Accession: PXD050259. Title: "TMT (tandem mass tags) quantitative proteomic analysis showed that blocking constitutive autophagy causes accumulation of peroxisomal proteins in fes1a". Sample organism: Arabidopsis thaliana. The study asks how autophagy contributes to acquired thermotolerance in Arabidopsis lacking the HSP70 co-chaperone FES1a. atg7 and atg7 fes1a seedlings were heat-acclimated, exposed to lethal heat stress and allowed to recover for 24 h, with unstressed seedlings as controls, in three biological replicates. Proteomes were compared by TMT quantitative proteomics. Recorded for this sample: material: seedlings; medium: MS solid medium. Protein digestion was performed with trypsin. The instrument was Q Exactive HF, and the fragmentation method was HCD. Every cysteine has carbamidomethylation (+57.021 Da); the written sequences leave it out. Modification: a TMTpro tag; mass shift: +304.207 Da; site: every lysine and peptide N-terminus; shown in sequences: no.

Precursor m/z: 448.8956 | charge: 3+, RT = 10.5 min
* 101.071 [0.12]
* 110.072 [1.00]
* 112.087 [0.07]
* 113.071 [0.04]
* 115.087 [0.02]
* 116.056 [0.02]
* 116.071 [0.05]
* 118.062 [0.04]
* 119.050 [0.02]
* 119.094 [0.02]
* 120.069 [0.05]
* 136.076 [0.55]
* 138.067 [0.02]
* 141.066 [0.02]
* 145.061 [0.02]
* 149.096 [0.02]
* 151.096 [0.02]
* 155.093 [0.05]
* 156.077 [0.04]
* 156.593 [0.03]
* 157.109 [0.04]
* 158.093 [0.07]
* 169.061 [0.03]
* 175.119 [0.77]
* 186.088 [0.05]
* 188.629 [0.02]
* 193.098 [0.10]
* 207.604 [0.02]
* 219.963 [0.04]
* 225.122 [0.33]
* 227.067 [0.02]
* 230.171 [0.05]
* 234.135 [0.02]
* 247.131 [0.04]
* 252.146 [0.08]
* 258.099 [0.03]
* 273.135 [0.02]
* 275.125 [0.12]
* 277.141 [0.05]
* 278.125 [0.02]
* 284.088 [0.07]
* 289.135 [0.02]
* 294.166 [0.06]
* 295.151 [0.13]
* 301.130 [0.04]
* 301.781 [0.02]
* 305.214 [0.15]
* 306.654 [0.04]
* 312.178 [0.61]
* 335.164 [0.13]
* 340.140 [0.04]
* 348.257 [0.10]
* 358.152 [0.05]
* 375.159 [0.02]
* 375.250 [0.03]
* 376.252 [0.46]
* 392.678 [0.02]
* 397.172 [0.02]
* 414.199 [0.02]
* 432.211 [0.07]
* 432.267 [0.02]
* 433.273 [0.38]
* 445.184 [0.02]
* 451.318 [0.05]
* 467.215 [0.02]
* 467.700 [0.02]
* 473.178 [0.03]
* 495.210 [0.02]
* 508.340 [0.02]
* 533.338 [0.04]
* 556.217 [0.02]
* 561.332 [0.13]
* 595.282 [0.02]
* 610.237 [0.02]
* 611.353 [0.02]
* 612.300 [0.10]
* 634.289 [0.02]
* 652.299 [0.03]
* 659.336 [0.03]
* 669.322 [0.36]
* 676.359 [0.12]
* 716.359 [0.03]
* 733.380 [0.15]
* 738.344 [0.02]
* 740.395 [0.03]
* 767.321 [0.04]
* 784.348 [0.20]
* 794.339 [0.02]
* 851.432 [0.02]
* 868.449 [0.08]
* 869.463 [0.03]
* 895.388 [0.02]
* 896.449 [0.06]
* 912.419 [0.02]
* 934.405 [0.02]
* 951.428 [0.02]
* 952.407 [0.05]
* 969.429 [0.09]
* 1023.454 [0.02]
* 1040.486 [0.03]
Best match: AGQN(deam)GYHHR [very high, 99%]
Calculated monoisotopic mass: 1343.6655 Da; Precursor error: -0.4 ppm; Explained intensity: 81%; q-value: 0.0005; Order not shown by the fragments: none
Marked peaks: 101.071 is Imm-Q | 110.072 is Imm-H | 112.087 is Imm-R-NH3 | 136.076 is Imm-Y | 156.593 is y2++ | 157.109 is y1-H2O | 158.093 is y1-NH3 | 175.119 is y1 | 186.088 is internal GQ | 225.122 is y3++ | 247.131 is internal HH-CO | 273.135 is internal YH-CO | 275.125 is internal HH | 294.166 is y2-H2O | 295.151 is y2-NH3 | 301.130 is internal YH | 305.214 is intact tag | 306.654 is y4++ | 312.178 is y2 | 335.164 is y5++ | 348.257 is a1 | 358.152 is internal GYH | 376.252 is b1 | 392.678 is y6++ | 432.211 is y3-NH3 | 433.273 is b2 | 473.178 is internal N(deam)GYH | 495.210 is internal GYHH | 533.338 is a3 | 561.332 is b3 | 612.300 is y4 | 652.299 is y5-NH3 | 659.336 is b4-NH3 | 669.322 is y5 | 676.359 is b4 | 716.359 is b5-NH3 | 733.380 is b5 | 767.321 is y6-NH3 | 784.348 is y6 | 868.449 is a6 | 895.388 is y7-NH3 | 896.449 is b6 | 952.407 is y8-NH3 | 969.429 is y8